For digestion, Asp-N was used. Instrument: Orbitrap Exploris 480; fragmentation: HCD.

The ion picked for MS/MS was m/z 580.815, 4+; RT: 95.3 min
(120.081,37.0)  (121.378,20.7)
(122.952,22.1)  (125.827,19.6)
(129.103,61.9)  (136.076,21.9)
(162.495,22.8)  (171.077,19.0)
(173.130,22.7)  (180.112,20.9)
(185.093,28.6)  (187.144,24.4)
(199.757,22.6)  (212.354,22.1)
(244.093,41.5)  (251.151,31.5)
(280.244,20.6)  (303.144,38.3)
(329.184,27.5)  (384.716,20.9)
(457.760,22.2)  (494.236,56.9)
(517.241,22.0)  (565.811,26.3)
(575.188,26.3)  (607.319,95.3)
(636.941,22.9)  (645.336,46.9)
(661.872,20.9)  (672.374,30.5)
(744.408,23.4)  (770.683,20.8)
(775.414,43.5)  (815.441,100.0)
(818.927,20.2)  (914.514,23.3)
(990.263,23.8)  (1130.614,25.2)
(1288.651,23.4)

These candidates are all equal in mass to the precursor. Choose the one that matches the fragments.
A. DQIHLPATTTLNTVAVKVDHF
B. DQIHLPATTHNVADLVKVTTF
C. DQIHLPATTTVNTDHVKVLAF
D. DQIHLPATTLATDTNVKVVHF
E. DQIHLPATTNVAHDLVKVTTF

Answer: A

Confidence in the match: 99%
Ions assigned:
| m/z | ion |
|---|---|
| 303.144 | y(2) |
| 517.241 | y(4) |
| 645.336 | y(5) |
| 744.408 | y(6) |
| 815.441 | y(7) |
| 914.514 | y(8) |
| 457.760 | y(8)^2 |
| 672.374 | y(12)^2 |
| 244.093 | b(2) |
| 494.236 | b(4) |
| 607.319 | b(5) |
| 775.414 | b(7) |
| 1288.651 | b(12)-NH3 |
| 329.184 | a(3) |
| 251.151 | int. IH |
| 120.081 | immonium F |